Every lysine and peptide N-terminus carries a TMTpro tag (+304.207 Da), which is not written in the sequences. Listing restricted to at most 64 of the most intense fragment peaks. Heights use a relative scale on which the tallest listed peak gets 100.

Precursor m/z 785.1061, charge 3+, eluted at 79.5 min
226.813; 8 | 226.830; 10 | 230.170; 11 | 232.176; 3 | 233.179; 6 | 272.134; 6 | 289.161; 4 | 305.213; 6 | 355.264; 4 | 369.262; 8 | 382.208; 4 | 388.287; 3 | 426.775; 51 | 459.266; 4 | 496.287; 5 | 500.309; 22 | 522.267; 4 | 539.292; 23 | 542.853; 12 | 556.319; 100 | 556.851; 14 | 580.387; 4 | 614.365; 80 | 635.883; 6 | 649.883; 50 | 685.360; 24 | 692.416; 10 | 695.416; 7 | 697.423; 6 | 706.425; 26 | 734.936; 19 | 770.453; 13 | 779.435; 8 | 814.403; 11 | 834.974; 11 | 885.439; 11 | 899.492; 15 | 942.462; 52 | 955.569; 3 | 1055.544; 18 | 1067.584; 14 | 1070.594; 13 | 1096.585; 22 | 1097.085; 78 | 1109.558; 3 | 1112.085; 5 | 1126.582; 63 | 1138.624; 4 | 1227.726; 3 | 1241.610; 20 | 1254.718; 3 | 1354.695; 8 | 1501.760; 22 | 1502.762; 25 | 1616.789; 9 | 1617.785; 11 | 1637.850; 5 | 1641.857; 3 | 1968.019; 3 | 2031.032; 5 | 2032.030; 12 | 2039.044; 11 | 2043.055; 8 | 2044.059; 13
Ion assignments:
  289.161 y2 +NR
  459.266 y4 +GL
  556.319 y5 +P
  685.360 y6 +E
  814.403 y7 +E
  885.439 y8 +A
  942.462 y9 +G
  1055.544 y10 +L
  1126.582 y11 +A
  1241.610 y12 +D
  1354.695 y13 +L
  1501.760 y14 +F
  1616.789 y15 +D
  369.262 b1++ +K
  426.775 b2++ +D
  500.309 b3++ +F
  556.851 b4++ +L
  1227.726 b5 +D
  614.365 b5++
  649.883 b6++ +A
  706.425 b7++ +L
  734.936 b8++ +G
  770.453 b9++ +A
  834.974 b10++ +E
  899.492 b11++ +E
  272.134 y2-NH3
  539.292 y5-NH3
  1109.558 y11-NH3
  697.423 b7-H2O++
  779.435 prec-NH3+++
  382.208 PGLN internal
  305.213 intact tag
  1502.762 y14 isotope
  1617.785 y15 isotope
Best candidate: KDFLDALGAEEPGLNR (almost certain)
Formula: C92[13C]14H171N23[15N]4O32
Error: +1.3 ppm
Explained intensity: 72%
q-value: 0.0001
Source protein: Ribosome-binding ATPase YchF (ychF, Q6MJR2)
Location: 256-271
Organism: Bdellovibrio bacteriovorus

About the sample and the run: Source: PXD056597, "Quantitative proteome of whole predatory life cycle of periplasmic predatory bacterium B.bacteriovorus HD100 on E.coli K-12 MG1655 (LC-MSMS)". Species sampled: Bdellovibrio bacteriovorus HD100. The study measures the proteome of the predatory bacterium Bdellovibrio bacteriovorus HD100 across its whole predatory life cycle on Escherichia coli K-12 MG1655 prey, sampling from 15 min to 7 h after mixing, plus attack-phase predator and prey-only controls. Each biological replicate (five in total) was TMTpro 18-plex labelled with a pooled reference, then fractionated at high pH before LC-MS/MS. The proteins had been digested by trypsin. Instrument: Orbitrap Fusion Lumos.